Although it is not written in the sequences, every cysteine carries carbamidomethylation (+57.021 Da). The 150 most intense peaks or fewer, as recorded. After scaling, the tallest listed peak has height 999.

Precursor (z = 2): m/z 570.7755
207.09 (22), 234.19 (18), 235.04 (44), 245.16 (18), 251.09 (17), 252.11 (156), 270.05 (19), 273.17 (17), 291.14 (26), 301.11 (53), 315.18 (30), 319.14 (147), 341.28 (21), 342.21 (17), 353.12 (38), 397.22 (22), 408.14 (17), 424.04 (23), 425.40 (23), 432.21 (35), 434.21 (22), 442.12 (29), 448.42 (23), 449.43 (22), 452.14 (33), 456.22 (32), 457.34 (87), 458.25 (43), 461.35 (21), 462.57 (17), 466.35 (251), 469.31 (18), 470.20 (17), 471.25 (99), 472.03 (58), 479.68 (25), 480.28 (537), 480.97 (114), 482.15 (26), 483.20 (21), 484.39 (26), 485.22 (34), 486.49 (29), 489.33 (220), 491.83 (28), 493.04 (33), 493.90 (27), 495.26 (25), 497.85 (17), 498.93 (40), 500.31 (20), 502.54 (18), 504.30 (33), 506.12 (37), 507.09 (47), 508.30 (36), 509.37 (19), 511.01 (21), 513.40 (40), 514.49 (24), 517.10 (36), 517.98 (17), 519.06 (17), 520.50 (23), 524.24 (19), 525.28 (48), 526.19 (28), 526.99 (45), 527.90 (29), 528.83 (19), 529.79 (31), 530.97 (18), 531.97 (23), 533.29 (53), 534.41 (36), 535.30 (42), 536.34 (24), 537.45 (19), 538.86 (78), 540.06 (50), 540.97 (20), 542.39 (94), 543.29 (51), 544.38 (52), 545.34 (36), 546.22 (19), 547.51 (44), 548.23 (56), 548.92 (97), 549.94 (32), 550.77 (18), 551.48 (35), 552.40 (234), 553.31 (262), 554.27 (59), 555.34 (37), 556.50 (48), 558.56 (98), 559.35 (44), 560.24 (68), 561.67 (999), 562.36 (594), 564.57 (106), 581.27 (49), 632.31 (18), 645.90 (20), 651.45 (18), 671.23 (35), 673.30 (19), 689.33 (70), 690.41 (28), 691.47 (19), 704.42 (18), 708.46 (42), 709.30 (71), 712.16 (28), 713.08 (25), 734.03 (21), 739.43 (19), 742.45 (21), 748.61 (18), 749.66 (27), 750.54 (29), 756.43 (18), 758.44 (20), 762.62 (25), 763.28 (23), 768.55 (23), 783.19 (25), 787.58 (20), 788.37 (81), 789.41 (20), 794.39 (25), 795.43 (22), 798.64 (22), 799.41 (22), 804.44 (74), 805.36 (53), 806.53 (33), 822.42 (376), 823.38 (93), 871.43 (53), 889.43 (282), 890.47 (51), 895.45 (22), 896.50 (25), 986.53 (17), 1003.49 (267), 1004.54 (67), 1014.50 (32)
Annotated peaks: 235.04 b2-NH3 | 252.11 b2 | 301.11 y2-H2O | 319.14 y2 | 353.12 b3 | 432.21 y3 | 434.21 b4-H2O | 452.14 b4 | 480.28 b8^2+ | 553.31 a5 | 560.24 y4 | 561.67 precursor-H2O^2+ | 581.27 b5 | 689.33 y5 | 690.41 y5 13C | 709.30 b6 | 788.37 y6 | 789.41 y6 13C | 804.44 b7-H2O | 822.42 b7 | 823.38 b7 13C | 871.43 y7-H2O | 889.43 y7 | 890.47 y7 13C | 1003.49 y8 | 1004.54 y8 13C
Rank 1: HNTVEQLHY
Estimated confidence: 0.99
Precursor mass error: +0.4 ppm; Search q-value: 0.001; Precursor neutral mass: 1139.536 Da; Specificity: one end was not made by the enzyme

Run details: Conditions of this sample: run type: standard; material: synthetic tryptic peptide pool. Peptides were fragmented with CID and the spectra were recorded on Orbitrap Fusion ETD. Fragment m/z values are accurate only to about 0.5. Source: synthetic peptides.